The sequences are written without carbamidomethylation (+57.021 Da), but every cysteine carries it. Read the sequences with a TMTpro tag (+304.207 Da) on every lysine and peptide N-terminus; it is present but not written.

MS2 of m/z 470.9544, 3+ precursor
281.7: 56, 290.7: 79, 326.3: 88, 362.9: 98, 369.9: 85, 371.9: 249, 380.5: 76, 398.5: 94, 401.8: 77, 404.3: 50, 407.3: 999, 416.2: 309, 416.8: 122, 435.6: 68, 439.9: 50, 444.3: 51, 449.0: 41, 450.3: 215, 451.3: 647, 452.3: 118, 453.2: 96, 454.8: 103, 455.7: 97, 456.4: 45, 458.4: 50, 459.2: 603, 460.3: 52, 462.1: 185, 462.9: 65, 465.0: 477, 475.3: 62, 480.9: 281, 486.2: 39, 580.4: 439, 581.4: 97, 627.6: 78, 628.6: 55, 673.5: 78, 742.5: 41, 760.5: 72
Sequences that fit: {"VAPTSAEK": "very strong, 98%"}
Modifications: only the fixed ones | Formula: C50[13C]14H109N11[15N]4O19 | Monoisotopic mass: 1409.8375 Da | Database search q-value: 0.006 | Precursor neutral mass: 1409.841 Da | Stretches of unproven order: P3-T4
Fragment annotation:
281.7: 56 none, 290.7: 79 y2^2+, 326.3: 88 y3^2+, 362.9: 98 none, 369.9: 85 y4^2+, 371.9: 249 b5-18^2+, 380.5: 76 none, 398.5: 94 none, 401.8: 77 none, 404.3: 50 b1, 407.3: 999 b6-18^2+, 416.2: 309 b6^2+, 416.8: 122 none, 435.6: 68 none, 439.9: 50 none, 444.3: 51 none, 449.0: 41 none, 450.3: 215 none, 451.3: 647 y1, 452.3: 118 y1 M+1, 453.2: 96 none, 454.8: 103 none, 455.7: 97 none, 456.4: 45 none, 458.4: 50 none, 459.2: 603 none, 460.3: 52 none, 462.1: 185 none, 462.9: 65 none, 465.0: 477 prec-18^3+, 475.3: 62 b2, 480.9: 281 b7^2+, 486.2: 39 none, 580.4: 439 y2, 581.4: 97 y2 M+1, 627.6: 78 none, 628.6: 55 none, 673.5: 78 b4, 742.5: 41 b5-18, 760.5: 72 b5

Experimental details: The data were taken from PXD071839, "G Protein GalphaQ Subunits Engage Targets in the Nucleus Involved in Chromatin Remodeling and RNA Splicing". Sample from Homo sapiens. Sample conditions: strain: HEK293A; material: cells; extract: streptavidin pulldown of biotinylated proteins; multiplexed conditions: Galphaq(Q209L)-TurboID, Galphaq(wild type)-TurboID, TurboID-CaaX control. Digestion: trypsin. Note that the data were acquired on Orbitrap Fusion with CID fragmentation. Low-resolution MS/MS; allow 0.5 m/z on fragment masses.